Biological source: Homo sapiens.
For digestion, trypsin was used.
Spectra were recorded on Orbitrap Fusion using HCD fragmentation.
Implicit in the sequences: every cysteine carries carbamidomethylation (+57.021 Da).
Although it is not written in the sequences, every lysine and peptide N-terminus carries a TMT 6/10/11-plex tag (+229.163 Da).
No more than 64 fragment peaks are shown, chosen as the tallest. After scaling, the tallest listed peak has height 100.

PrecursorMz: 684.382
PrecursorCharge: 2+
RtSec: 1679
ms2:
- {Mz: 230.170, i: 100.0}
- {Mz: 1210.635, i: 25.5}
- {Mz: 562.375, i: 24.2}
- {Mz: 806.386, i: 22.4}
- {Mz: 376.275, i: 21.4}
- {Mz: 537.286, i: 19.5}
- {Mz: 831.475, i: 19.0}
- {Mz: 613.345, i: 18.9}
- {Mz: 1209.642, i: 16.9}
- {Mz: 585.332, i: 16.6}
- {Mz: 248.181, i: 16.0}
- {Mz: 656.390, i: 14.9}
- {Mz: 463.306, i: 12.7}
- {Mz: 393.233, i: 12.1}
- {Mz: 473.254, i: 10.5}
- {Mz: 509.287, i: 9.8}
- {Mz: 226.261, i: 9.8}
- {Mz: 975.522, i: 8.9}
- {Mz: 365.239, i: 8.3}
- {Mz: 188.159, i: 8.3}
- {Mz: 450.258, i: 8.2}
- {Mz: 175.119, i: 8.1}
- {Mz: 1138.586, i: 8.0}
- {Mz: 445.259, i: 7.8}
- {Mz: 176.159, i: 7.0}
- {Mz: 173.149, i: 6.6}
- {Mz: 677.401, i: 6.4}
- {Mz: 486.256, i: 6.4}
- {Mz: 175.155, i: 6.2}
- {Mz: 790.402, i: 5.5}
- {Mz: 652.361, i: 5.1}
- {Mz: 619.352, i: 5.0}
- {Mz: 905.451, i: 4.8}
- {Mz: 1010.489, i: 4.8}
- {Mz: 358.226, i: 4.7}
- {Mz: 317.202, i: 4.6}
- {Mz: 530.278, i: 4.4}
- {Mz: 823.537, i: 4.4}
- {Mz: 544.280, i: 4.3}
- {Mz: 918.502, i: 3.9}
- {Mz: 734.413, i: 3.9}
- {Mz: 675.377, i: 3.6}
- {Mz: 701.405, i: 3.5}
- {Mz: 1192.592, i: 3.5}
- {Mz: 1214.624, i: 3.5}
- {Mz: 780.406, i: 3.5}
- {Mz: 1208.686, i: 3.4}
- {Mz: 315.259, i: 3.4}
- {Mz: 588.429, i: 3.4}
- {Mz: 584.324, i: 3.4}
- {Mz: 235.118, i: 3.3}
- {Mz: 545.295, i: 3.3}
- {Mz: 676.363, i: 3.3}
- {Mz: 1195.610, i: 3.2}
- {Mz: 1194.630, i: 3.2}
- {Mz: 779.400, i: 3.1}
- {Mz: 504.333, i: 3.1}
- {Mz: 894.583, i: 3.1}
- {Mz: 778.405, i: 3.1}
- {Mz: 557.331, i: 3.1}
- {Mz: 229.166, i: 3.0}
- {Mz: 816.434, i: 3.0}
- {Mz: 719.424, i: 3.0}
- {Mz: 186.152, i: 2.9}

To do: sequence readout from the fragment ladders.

The 2+ precursor at m/z 684.382 corresponds to a neutral mass of 1366.749 Da.

y series read C-terminus first; origin at water plus a proton (19.018):
y1 376.275: +357.257 = K(+229.16)
y2 463.306: +87.031 = S
y3 562.375: +99.069 = V
y4 677.401: +115.026 = a mass that would fit D
y6 831.475: +154.074 = possibly G + P (order not shown)
y7 918.502: +87.027 = S
y8 975.522: +57.020 = G
Mass difference, last y ion to MH+: 392.23 = Y with the terminal +229.16

Here is the b series, read from the N-terminus and starting from a proton (1.007):
b1 393.233: +392.226 = Y with the terminal +229.16
b2 450.258: +57.025 = G
b3 537.286: +87.028 = S
b 806.386: +269.100 = an unassigned stretch
b 905.451: +99.065 = V
Remaining mass between the last b ion and MH+ - H2O: 444.30 = possibly K(+229.16) + S (order not shown)

Result: YGS[154.074 Da][115.026 Da]VSK, incomplete where a mass is shown.

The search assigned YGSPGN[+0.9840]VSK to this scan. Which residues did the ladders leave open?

154.074: PG, 154.074 by calculation
115.026: N[+0.9840], 115.027 by calculation
Calculated mass 1366.750 Da; observed 1366.749 Da.

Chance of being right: 0.99
Marked peaks:
376.275	y1
463.306	y2
562.375	y3
677.401	y4
831.475	y6
918.502	y7
975.522	y8
393.233	b1
450.258	b2
537.286	b3
806.386	b6
905.451	b7
365.239	a1
509.287	a3
675.377	prec-H2O++
230.170	cleaved tag